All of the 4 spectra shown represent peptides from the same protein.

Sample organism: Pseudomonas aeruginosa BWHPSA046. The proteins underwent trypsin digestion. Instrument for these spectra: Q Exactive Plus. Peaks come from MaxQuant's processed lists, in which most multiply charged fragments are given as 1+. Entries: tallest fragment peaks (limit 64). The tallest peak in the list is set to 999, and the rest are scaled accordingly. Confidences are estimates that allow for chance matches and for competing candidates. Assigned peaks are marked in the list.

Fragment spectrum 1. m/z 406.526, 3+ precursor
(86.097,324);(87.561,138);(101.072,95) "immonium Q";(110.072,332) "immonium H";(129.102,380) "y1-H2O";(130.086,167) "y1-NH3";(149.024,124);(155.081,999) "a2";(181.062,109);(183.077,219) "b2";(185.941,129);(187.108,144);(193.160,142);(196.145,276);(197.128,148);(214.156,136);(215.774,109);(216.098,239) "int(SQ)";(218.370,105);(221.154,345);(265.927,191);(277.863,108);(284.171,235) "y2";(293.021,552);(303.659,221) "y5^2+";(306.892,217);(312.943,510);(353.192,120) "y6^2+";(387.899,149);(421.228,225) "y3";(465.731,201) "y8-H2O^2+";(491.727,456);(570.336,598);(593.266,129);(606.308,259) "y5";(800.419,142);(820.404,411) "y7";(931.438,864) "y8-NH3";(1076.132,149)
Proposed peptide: [-17.0265]-QASQDVGQHHK (99%)

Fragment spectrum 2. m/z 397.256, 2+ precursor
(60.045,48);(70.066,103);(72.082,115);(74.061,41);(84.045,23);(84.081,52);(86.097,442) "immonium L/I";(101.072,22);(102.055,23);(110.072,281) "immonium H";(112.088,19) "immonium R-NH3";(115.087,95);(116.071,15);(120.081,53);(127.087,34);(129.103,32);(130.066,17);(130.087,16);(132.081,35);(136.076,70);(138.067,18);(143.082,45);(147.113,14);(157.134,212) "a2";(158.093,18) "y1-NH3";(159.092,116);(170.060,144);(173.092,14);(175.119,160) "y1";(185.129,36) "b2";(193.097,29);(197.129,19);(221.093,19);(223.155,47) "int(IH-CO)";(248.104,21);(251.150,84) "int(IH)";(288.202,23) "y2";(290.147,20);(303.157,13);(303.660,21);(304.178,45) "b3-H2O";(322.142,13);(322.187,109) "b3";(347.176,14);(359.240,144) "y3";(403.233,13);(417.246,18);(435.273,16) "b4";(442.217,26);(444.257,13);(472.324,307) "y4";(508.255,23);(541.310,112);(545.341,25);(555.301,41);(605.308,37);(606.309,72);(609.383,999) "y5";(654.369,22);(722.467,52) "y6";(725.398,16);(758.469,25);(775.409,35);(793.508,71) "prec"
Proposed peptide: AIHLAIR (99%)

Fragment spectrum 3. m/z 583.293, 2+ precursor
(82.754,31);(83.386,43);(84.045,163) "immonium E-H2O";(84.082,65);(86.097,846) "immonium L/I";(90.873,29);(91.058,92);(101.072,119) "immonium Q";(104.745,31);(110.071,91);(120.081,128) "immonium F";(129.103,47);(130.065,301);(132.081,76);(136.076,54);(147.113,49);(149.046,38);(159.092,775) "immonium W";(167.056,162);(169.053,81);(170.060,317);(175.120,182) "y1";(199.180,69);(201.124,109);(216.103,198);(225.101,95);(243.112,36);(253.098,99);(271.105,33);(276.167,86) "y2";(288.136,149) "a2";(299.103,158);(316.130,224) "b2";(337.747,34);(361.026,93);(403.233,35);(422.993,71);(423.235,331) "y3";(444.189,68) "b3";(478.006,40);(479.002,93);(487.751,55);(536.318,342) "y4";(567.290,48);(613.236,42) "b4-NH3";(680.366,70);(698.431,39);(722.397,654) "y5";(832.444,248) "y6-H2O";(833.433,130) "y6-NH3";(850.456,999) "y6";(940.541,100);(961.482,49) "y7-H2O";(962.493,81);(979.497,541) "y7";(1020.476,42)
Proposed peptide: WEQWLFTR (99%)

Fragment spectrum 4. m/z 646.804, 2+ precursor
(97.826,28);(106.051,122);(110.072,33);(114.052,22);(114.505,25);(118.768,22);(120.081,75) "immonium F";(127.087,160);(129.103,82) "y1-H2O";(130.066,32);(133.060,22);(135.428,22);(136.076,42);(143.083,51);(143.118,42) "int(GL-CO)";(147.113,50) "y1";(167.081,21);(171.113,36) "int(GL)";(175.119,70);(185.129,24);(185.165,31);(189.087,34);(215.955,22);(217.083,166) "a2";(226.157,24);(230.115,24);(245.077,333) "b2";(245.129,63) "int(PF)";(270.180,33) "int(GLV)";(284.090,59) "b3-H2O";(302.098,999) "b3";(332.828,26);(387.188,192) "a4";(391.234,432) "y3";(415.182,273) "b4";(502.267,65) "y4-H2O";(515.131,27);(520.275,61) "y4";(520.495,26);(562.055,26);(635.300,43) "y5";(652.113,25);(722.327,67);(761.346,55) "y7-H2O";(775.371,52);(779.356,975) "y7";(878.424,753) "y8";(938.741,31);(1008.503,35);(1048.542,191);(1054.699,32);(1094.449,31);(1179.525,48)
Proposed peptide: DEGLVGSDEPFK (99%)

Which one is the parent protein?
Leucine--tRNA ligase (leuS, Q9HX33).

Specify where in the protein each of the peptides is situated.
WEQWLFTR (135-142), DEGLVGSDEPFK (562-573), AIHLAIR (717-723), QASQDVGQHHK (724-734).

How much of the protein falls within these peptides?
38 of 873 residues (4%).